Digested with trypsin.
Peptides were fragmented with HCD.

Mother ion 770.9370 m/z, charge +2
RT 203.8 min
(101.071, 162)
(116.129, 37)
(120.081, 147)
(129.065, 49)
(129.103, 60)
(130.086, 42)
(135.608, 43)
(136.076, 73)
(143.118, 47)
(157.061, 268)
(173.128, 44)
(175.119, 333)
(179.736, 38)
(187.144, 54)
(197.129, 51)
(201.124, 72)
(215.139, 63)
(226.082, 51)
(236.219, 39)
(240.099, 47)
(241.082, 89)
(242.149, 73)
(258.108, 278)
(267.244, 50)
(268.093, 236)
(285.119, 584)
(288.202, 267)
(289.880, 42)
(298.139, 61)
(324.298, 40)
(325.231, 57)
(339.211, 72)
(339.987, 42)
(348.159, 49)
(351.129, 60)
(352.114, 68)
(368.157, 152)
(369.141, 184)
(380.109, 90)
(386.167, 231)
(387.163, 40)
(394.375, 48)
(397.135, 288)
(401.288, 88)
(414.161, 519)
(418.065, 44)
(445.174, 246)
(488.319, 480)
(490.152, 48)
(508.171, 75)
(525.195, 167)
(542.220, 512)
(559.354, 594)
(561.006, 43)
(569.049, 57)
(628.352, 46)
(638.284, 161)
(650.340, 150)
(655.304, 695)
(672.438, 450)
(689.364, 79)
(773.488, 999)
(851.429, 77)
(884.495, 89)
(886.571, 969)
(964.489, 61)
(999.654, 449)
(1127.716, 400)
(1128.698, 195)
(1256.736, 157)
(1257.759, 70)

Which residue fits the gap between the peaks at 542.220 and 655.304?
The observed gap, 113.084, agrees with the residue mass of leucine or isoleucine (L/I), 113.084.

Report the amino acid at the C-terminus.
Arginine (R)

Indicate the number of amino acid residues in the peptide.
The peptide has 13 residues.

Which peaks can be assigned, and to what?
175.119  y1 +R
288.202  y2 +L
401.288  y3 +I
488.319  y4 +S
559.354  y5 +A
672.438  y6 +L
773.488  y7 +T
886.571  y8 +L
999.654  y9 +L
1127.716  y10 +Q
157.061  b1 +(ac)-N
285.119  b2 +Q
414.161  b3 +E
542.220  b4 +Q
655.304  b5 +L
268.093  b2-NH3
397.135  b3-NH3
525.195  b4-NH3
638.284  b5-NH3
851.429  b7-H2O
129.065  a1
386.167  a3
173.128  int SI-CO
187.144  int LT-CO
197.129  int LT-H2O
201.124  int SI
215.139  int LT
240.099  int QE-H2O
242.149  int QL
258.108  int QE
101.071  immonium Q

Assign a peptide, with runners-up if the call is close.
(ac)-NQEQLLTLASILR (confidence 99%)

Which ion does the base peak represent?
It is y7 at m/z 773.488: the last 7 residues (TLASILR), charge 1+.

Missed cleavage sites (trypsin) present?
The peptide contains none.